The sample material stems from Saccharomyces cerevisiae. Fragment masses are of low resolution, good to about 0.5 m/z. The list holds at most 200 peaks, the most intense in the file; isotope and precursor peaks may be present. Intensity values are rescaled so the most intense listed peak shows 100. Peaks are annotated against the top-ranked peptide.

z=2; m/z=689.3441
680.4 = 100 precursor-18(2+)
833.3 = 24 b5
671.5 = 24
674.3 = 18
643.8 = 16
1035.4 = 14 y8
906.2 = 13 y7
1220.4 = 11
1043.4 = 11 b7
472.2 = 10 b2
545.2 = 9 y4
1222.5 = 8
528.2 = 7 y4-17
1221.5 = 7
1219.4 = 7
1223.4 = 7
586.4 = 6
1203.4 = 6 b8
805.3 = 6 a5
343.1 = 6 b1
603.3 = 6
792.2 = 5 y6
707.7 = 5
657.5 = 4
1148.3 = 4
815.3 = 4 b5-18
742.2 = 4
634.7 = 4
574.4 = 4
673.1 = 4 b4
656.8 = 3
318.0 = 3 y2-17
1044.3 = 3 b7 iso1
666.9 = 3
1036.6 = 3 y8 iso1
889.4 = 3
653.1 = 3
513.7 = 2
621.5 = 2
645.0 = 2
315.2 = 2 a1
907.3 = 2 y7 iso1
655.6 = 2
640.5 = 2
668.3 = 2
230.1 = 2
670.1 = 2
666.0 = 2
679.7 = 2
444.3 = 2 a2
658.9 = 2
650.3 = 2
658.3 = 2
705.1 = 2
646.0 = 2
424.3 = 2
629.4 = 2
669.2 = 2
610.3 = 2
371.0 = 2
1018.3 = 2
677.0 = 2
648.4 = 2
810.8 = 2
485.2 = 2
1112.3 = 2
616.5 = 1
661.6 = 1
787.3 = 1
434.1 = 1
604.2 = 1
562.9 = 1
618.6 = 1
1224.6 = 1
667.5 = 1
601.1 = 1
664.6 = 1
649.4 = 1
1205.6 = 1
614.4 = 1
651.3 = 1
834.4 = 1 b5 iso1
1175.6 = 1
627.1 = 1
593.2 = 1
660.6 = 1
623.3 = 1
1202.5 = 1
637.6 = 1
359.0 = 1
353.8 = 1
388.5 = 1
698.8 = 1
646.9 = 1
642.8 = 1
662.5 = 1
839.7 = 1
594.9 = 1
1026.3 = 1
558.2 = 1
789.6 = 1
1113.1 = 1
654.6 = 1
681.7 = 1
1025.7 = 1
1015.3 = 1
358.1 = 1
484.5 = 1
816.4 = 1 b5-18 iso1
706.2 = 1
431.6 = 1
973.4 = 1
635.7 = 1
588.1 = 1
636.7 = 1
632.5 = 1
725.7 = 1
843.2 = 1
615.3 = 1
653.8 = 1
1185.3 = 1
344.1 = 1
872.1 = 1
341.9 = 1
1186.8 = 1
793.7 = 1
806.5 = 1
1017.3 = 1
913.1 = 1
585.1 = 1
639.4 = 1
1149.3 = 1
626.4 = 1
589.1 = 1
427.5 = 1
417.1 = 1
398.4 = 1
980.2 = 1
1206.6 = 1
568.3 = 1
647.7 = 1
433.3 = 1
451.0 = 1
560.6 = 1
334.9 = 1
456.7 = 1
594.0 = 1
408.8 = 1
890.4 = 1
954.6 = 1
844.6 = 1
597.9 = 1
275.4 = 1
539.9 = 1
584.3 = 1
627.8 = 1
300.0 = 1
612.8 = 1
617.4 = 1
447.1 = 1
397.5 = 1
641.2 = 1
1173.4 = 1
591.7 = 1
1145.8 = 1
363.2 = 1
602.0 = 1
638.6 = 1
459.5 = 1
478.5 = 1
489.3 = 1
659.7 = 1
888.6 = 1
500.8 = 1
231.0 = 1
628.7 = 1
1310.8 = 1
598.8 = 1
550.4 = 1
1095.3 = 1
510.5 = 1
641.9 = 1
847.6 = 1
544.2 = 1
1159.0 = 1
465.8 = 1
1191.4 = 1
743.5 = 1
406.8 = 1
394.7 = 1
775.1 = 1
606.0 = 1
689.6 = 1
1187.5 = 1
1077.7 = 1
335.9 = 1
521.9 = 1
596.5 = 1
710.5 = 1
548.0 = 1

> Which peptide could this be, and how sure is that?
1) [TMT6plex]-LENSC[Carbamidomethyl]PLC[Carbamidomethyl]R [99%]

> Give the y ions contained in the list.
y4, y6, y7 and y8.

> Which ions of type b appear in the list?
b1, b2, b4, b5, b7 and b8.

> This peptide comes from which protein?
Protein SAN1 (SAN1, P22470), residues 272 to 280.